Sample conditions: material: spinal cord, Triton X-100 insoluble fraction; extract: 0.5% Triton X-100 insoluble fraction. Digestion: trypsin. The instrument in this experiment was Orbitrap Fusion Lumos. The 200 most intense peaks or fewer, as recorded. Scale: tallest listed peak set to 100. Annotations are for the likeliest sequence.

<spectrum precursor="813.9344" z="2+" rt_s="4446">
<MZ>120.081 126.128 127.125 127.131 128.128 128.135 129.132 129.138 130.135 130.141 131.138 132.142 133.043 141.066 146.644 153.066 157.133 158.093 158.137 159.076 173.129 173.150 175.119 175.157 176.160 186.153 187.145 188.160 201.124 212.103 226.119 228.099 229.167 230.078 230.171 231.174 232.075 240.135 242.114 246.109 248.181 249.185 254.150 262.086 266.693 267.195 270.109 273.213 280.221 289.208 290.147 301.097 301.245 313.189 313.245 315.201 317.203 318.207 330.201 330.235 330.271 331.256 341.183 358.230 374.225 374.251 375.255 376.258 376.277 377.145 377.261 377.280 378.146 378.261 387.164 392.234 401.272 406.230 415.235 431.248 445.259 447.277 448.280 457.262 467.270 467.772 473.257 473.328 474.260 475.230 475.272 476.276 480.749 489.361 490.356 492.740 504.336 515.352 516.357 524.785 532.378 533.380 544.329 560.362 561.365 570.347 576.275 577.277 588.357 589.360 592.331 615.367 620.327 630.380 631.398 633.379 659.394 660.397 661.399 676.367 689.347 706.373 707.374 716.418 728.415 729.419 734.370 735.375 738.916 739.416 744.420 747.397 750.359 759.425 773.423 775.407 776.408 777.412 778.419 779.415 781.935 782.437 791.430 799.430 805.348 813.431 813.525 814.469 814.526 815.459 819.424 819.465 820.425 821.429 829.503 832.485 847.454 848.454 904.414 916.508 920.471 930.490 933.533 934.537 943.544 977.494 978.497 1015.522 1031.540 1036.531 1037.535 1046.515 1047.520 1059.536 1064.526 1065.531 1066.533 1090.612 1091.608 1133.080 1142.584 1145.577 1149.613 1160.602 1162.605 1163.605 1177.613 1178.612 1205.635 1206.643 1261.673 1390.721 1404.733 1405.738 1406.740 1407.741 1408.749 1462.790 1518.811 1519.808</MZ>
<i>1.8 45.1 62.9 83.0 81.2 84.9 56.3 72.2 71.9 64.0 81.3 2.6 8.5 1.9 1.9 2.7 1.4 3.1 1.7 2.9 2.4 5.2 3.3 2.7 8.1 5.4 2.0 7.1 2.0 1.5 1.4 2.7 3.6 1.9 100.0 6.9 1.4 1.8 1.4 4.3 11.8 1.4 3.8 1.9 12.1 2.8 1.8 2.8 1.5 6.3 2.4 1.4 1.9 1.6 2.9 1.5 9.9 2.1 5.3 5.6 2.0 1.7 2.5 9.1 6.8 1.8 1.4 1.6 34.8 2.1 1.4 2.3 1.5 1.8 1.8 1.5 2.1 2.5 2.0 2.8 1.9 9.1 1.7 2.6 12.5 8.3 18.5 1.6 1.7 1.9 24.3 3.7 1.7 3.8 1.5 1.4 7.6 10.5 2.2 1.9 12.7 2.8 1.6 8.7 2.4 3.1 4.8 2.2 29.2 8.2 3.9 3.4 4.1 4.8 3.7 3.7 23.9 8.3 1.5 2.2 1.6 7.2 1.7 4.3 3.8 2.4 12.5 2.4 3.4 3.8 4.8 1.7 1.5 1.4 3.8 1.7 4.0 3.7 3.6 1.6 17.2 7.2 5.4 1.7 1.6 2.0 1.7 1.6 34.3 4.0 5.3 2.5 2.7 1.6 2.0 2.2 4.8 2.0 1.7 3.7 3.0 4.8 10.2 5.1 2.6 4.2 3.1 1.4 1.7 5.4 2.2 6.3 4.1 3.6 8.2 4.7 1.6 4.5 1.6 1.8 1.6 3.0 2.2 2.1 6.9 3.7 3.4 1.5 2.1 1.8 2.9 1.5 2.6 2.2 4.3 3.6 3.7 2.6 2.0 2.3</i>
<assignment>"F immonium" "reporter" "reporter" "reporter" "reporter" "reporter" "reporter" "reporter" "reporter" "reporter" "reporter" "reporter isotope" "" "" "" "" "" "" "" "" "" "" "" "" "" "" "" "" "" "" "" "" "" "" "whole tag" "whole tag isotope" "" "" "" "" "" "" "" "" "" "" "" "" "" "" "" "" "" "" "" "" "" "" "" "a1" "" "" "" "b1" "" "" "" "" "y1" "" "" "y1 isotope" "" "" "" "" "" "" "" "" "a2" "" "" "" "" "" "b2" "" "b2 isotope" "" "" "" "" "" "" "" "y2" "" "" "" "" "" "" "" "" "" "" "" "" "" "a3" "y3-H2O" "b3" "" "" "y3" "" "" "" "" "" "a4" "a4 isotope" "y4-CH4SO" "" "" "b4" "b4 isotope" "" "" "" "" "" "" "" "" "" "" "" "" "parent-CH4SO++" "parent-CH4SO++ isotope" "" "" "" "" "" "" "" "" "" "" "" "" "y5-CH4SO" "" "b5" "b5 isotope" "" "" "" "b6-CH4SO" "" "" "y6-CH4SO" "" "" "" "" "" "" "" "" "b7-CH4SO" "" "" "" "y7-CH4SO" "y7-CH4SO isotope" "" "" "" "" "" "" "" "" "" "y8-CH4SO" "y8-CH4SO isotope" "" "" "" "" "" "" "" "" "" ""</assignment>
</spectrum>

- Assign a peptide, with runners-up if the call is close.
  #1 [TMT6plex]-QDFNLM[Oxidation]EQK[TMT6plex]: very strong

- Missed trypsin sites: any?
  Zero missed sites.

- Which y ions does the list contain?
  y1, y2 and y3.

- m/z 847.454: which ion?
  The signal at m/z 847.454 is annotated b5: the first 5 residues (QDFNL), charge 1+.

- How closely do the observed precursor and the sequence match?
  That is an error of +3.3 ppm, since the calculated m/z is 813.9317.